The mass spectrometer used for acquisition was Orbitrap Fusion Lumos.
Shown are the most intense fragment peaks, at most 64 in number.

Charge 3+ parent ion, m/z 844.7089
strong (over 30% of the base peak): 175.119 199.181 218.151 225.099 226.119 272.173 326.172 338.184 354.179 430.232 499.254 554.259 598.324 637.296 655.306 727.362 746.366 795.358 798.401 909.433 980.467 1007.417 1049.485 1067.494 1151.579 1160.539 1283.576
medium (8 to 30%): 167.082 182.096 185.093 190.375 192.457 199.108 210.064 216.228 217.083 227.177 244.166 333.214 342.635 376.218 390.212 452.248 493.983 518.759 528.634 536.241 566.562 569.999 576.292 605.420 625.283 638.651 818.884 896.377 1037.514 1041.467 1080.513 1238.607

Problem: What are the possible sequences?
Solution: SHISETPLDSESPQQAEVS[+79.9663]PDAK (confidence 0.99)

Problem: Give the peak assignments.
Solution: {"167.082": "int. SP-H2O", "185.093": "int. SP", "199.108": "int. TP", "217.083": "int. SE", "218.151": "y2", "225.099": "b2", "226.119": "int. PQ", "326.172": "int. PLD", "338.184": "b3", "354.179": "int. PQQ", "430.232": "y4", "499.254": "y5-H3PO4", "536.241": "b5-H2O", "554.259": "b5", "576.292": "y11-H3PO4++", "598.324": "y6-H3PO4", "625.283": "y11++", "637.296": "b6-H2O", "655.306": "b6", "727.362": "y7-H3PO4", "798.401": "y8-H3PO4", "818.884": "b15++", "896.377": "y8", "980.467": "b9", "1007.417": "y9-NH3", "1049.485": "b10-H2O", "1067.494": "b10", "1151.579": "y11-H3PO4", "1238.607": "y12-H3PO4", "1283.576": "b12"}

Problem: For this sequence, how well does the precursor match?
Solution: Referenced to the computed m/z of 844.7094, the error is -0.6 ppm.